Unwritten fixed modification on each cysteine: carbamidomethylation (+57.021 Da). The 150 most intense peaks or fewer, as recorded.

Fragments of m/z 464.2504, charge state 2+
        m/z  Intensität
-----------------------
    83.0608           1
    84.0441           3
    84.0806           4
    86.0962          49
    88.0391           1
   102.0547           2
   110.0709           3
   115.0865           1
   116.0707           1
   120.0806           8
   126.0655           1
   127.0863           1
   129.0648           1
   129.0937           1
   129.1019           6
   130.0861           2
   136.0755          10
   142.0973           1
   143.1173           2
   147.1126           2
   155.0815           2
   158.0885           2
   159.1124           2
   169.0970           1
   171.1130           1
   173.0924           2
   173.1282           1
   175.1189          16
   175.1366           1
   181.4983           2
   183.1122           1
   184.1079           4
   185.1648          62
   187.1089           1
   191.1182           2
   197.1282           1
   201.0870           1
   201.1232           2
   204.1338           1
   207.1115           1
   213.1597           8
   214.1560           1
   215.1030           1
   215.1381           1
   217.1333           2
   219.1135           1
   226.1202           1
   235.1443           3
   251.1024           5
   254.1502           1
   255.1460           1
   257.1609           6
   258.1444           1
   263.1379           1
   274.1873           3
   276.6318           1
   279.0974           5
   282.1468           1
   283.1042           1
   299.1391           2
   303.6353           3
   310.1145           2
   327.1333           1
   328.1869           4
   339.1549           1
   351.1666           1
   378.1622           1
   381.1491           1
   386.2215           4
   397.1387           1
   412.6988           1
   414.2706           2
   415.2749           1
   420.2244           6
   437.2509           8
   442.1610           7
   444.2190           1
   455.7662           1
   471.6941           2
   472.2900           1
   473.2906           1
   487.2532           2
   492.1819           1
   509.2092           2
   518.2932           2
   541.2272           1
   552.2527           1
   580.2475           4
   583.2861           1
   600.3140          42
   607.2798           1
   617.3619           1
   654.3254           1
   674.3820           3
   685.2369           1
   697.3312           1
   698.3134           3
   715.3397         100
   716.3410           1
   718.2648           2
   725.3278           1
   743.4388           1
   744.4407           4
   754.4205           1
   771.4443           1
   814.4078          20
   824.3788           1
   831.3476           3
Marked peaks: Imm-L/I at 86.0962 | Imm-D at 88.0391 | Imm-Y at 136.0755 | y1 at 175.1189 | a2 at 185.1648 | internal VD-CO at 187.1089 | b2 at 213.1597 | internal VD at 215.1030 | internal YV-CO at 235.1443 | internal DY-CO at 251.1024 | y2-NH3 at 257.1609 | internal YV at 263.1379 | y2 at 274.1873 | internal DY at 279.0974 | internal YY-CO at 299.1391 | internal YY at 327.1333 | b3 at 328.1869 | y3-NH3 at 420.2244 | y3 at 437.2509 | internal DYY at 442.1610 | internal VDYY at 541.2272 | y4-NH3 at 583.2861 | y4 at 600.3140 | y5-H2O at 697.3312 | y5-NH3 at 698.3134 | y5 at 715.3397 | y5 iso1 at 716.3410 | y6 at 814.4078
Sequences that fit:
1. LVDYYVR, probability 99%
PTMs: none | Elemental formula: C44H66N10O12 | Monoisotopic mass: 926.4862 Da | Explained intensity: 74% | Bonds covered: 6 of 6 | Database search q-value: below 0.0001 | Protein's organism: Pisum sativum

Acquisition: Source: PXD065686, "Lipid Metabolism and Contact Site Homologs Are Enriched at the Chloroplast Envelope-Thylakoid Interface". Source species: Lathyrus oleraceus. Experimental condition: material: chloroplast membrane fraction; extract: sucrose gradient membrane fraction, in-gel tryptic digest. Proteolysis was carried out with trypsin. MS/MS acquired on Orbitrap Eclipse.